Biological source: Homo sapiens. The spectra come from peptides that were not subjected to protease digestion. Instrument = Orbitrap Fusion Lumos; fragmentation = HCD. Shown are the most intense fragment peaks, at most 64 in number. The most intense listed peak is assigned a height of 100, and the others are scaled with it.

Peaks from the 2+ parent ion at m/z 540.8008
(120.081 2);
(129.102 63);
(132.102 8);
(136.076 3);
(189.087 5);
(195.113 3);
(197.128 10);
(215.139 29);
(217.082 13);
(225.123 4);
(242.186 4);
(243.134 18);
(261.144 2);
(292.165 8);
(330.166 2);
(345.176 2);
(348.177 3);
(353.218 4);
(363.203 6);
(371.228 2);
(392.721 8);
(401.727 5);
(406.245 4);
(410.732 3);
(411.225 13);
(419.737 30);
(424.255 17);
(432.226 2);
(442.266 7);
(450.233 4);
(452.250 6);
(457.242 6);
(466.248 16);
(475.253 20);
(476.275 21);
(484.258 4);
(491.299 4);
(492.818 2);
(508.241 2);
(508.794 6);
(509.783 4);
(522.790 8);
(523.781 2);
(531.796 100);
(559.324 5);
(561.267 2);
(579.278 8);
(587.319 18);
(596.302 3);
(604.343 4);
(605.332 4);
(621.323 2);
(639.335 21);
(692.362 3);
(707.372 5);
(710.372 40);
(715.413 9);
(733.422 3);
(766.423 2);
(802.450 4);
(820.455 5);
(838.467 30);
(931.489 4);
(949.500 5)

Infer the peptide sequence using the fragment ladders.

The precursor sits at m/z 540.8008 with charge 2+, so the neutral mass is 1079.587 Da.

Beginning at water plus a proton (19.018), read the y ions from the C-terminus:
y1 132.102: +113.084 = L/I
y2 261.144: +129.042 = E
y3 348.177: +87.033 = S
y4 476.275: +128.098 = K
y5 639.335: +163.060 = Y
y6 710.372: +71.037 = A
y7 838.467: +128.095 = K
End of the y ladder to MH+: 242.13 = possibly E + L/I, or K + N

b series from the N-terminal end, starting value H+ (1.007):
b2 243.134: +242.127 = possibly E + L/I, or K + N
b3 371.228: +128.094 = K
b4 442.266: +71.038 = A
b5 605.332: +163.066 = Y
b6 733.422: +128.090 = K
b7 820.455: +87.033 = S
b8 949.500: +129.045 = E
The last b ion falls 113.08 short of MH+ minus water, which corresponds to L/I

Combined: {242.127}KAYKSEL. These steps give only the mass of each gap. L is written for L/I.

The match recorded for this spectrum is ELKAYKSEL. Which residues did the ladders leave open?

242.127: EL, 242.127 by calculation
Calculated mass 1079.586 Da; observed 1079.587 Da.

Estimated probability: 0.99
Annotated peaks:
m/z 132.10: y1
m/z 136.08: imm. Y
m/z 189.09: internal-SE-CO
m/z 215.14: a2
m/z 217.08: internal-SE
m/z 225.12: b2-H2O
m/z 242.19: internal-LK
m/z 243.13: b2
m/z 261.14: y2
m/z 292.17: internal-YK
m/z 330.17: y3-H2O
m/z 345.18: internal-KSE
m/z 348.18: y3
m/z 353.22: b3-H2O
m/z 363.20: internal-KAY
m/z 371.23: b3
m/z 401.73: b7-H2O++
m/z 410.73: b7++
m/z 411.23: y7-NH3++
m/z 419.74: y7++
m/z 424.26: b4-H2O
m/z 442.27: b4
m/z 450.23: internal-AYKS
m/z 466.25: b8-H2O++
m/z 475.25: b8++
m/z 476.28: y4
m/z 491.30: internal-KAYK
m/z 508.24: internal-YKSE
m/z 531.80: p-H2O++
m/z 587.32: b5-H2O
m/z 605.33: b5
m/z 621.32: y5-H2O
m/z 639.34: y5
m/z 692.36: y6-H2O
m/z 710.37: y6
m/z 715.41: b6-H2O
m/z 733.42: b6
m/z 802.45: b7-H2O
m/z 820.46: b7
m/z 838.47: y7
m/z 931.49: b8-H2O
m/z 949.50: b8